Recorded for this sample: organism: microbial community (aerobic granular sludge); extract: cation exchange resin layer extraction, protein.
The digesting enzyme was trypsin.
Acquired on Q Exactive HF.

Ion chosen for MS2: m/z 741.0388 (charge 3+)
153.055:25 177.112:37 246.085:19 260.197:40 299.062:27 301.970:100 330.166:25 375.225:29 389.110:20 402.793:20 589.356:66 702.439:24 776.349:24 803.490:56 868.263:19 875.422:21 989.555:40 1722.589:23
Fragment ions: 589.356 -> y5+; 803.490 -> y7+; 260.197 -> y2+; 989.555 -> y9+; 375.225 -> y3+; 330.166 -> internal TID; 702.439 -> y6+; 875.422 -> b8+; 389.110 -> b4-H2O+
Peptide: DGSM(ox)KIQVGANDGETITIDLK, very likely
Theoretical neutral mass: 2220.0944 Da
Precursor error: +0.1 ppm
Intensity explained: 52%
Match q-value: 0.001
Observed mass: 2220.095 Da